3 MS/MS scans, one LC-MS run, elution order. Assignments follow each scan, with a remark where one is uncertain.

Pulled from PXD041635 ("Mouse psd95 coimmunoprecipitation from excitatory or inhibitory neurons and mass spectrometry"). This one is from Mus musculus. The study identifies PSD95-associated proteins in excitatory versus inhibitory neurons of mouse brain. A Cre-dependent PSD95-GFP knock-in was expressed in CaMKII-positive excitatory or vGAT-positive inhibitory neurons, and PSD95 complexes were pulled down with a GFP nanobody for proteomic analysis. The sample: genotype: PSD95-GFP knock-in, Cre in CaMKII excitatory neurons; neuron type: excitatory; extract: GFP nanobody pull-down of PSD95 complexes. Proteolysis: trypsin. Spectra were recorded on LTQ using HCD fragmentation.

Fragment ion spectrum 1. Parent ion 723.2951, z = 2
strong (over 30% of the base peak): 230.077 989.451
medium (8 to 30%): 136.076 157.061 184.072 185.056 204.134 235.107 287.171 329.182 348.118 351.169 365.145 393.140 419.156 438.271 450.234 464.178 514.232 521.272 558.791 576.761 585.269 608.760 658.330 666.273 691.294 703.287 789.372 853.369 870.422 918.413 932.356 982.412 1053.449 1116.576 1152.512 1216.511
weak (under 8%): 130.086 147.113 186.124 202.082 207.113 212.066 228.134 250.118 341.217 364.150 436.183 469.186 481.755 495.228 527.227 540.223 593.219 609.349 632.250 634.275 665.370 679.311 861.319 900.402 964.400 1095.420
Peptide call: NN[Deamidated]YAEMHAYM[Oxidation]GK, probability 75%; alternatively N[Deamidated]NYAEMHAYM[Oxidation]GK, probability 20%
Localization is not certain.
Fragment annotation for the leading candidate: 230.077: b2, 989.451: y9-CH4SO, 1053.449: y9, 136.076: Y immonium, 982.412: y8, 918.413: y8-CH4SO, 853.369: y7, 585.269: y5, 658.330: y6-CH4SO, 393.140: b3, 789.372: y7-CH4SO, 204.134: y2, 514.232: y4, 521.272: y5-CH4SO, 608.760: y10 2+, 666.273: y11 2+, 1152.512: y10-CH4SO, 351.169: y3, 450.234: y4-CH4SO, 576.761: y10-CH4SO 2+, 287.171: y3-CH4SO, 365.145: a3, 235.107: int YA, 464.178: b4, 691.294: precursor-CH4SO 2+, 1216.511: y10, 932.356: b8, 593.219: b5, 364.150: int YAE, 527.227: y9 2+, 202.082: a2, 861.319: b7, 212.066: b2-H2O, 469.186: int AEMH, 436.183: a4, 964.400: y8-H2O, 147.113: y1, 186.124: y2-H2O, 207.113: int YA-CO, 1095.420: b9, 495.228: y9-CH4SO 2+, 634.275: y11-CH4SO 2+, 130.086: y1-NH3

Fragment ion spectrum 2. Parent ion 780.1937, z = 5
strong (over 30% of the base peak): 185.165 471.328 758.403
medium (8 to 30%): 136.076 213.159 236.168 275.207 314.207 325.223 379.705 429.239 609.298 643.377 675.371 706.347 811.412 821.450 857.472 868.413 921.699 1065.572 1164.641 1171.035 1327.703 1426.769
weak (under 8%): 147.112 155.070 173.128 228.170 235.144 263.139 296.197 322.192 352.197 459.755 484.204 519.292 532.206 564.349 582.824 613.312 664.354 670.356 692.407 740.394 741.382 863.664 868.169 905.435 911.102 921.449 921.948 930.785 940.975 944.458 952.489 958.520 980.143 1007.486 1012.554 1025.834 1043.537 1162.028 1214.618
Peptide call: IVTIHQEPFVYVKPTMSDGTC[Carbamidomethyl]KEEFTVN[Deamidated]GDPVKK via the M+2 peak, probability 90%
Chemical formula: C174H272N42O55S2; Bond coverage: 20 of 33
Fragment annotation: 758.403: y7, 471.328: y4, 185.165: a2, 857.472: y8, 821.450: b7, 643.377: y6, 1164.641: b10, 136.076: Y immonium, 1426.769: b12, 1171.035: y21 2+, 213.159: b2, 1065.572: b9, 275.207: y2, 379.705: y7 2+, 236.168: y4 2+, 1327.703: b11, 314.207: b3, 429.239: y8 2+, 868.413: y15-NH3 2+, 325.223: int VKP, 582.824: b10 2+, 296.197: b3-H2O, 958.520: y9, 930.785: b24 3+, 228.170: int VK, 147.112: y1, 459.755: b8 2+, 322.192: y6 2+, 564.349: b5, 692.407: b6, 664.354: b11 2+, 235.144: int VY-CO, 263.139: int VY, 905.435: y16 2+, 352.197: int TIH, 740.394: y7-H2O, 1162.028: y21-H2O 2+, 911.102: y24 3+, 741.382: y7-NH3, 1043.537: b18 2+, 532.206: int PTMSD

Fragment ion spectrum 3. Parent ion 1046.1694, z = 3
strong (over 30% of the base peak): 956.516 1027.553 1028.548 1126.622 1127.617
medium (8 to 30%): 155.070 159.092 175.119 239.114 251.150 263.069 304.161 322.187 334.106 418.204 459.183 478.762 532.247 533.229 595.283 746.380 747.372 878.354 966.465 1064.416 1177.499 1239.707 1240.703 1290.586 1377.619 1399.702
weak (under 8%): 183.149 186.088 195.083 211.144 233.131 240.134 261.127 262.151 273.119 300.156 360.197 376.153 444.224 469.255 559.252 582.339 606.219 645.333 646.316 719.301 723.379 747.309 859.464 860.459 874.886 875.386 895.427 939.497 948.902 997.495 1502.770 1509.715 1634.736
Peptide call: KEWN[Deamidated]GMMGELLSGQADM[Oxidation]IVAPLTINNER via the M+2 peak, probability 90%
Chemical formula: C133H216N36O45S3; Bond coverage: 20 of 27
Fragment annotation: 956.516: y8, 1028.548: y9 isotope, 1027.553: y9, 1127.617: y10 isotope, 1126.622: y10, 1290.586: b11, 418.204: y3, 746.380: y6, 1177.499: b10, 175.119: y1, 1240.703: y11 isotope, 304.161: y2, 532.247: y4, 478.762: y8 2+, 263.069: int DM[Oxidation], 1239.707: y11, 159.092: W immonium, 1064.416: b9, 334.106: int ADM[Oxidation], 459.183: b8-H2O 2+, 878.354: b7, 1377.619: b12, 559.252: b4, 444.224: b3, 645.333: y5, 183.149: int PL-CO, 273.119: int SGQ, 240.134: b2-H2O, 211.144: int PL, 939.497: y8-NH3, 875.386: b16 2+ isotope, 376.153: int DM[Oxidation]I, 859.464: y7, 747.309: b6, 874.886: b16 2+, 186.088: int GQ, 360.197: int M[Oxidation]IV, 233.131: int M[Oxidation]I-CO, 261.127: int M[Oxidation]I, 300.156: int GEL